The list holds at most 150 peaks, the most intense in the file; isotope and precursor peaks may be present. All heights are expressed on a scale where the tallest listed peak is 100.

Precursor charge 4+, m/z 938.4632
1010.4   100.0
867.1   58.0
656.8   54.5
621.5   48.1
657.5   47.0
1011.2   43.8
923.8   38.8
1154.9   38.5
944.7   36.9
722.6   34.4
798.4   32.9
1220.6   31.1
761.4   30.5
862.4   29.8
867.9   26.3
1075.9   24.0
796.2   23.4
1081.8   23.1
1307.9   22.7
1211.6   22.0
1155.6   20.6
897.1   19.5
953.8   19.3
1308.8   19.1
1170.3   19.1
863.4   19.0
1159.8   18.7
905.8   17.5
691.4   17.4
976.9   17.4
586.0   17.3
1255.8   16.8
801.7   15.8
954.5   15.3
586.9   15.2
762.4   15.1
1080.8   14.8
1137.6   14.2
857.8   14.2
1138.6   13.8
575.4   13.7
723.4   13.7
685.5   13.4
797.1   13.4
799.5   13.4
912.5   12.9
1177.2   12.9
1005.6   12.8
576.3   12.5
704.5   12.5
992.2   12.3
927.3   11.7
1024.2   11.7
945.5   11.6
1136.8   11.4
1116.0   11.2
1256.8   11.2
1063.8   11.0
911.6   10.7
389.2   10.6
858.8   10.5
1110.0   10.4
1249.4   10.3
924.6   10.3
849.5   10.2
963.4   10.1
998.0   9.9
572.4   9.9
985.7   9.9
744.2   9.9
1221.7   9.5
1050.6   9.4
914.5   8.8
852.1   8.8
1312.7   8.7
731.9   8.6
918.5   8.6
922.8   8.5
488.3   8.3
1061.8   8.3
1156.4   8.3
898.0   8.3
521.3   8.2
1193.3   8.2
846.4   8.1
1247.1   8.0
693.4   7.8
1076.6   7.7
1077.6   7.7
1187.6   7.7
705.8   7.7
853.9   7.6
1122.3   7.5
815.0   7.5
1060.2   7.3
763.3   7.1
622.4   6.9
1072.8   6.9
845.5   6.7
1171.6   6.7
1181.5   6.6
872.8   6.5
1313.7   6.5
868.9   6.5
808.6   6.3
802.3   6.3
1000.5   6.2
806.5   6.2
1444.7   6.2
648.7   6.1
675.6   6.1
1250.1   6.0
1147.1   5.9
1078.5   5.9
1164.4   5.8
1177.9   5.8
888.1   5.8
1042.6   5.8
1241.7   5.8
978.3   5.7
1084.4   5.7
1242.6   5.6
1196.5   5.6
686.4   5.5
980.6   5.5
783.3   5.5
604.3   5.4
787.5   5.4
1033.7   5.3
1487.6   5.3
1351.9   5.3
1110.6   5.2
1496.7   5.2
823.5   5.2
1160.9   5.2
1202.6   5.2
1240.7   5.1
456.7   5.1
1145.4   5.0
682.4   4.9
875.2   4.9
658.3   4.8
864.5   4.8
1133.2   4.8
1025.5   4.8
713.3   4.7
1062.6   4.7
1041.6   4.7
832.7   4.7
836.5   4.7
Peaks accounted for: 389.2 = y3 +ITR; 488.3 = y4 +V; 575.4 = y5 +S; 704.5 = y6 +E; 761.4 = y7 +G; 862.4 = y8 +T; 963.4 = y9 +T; 1050.6 = y10 +S; 1137.6 = y11 +S; 867.1 = y16++; 923.8 = y17++ +L; 1080.8 = y20++ +DSL; 1154.9 = y21++ +F; 1255.8 = y23++ +AM; 572.4 = b3 +(tmt)-NVE; 685.5 = b4 +L; 798.4 = b5 +I; 912.5 = b6 +N; 1041.6 = b7 +E; 1241.7 = b9 +EA; 621.5 = b9++; 1312.7 = b10 +A; 656.8 = b10++; 722.6 = b11++ +M; 1010.4 = b16++; 1307.9 = b21++; 762.4 = y7 iso1; 799.5 = b5 iso1; 863.4 = y8 iso1; 1242.6 = b9 iso1; 1313.7 = b10 iso1
ID: (tmt)-NVELINEEAAMFDSLLMDSYVSSTTGESVITR
ID confidence: 99%
Chemical formula: C158[13C]4H261N38[15N]O58S2
Monoisotopic mass: 3749.8219 Da
Mass error: +0.5 ppm
Intensity explained: 36%
Backbone bonds with an ion: 20 of 31
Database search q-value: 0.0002
Organism: Homo sapiens
Measured neutral mass: 3749.824 Da

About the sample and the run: Sample: Homo sapiens. Conditions of this sample: fraction: 2. The protein sample was treated with trypsin for digestion. These are CID spectra acquired on Orbitrap Fusion Lumos. Fragment masses are of low resolution, good to about 0.5 m/z.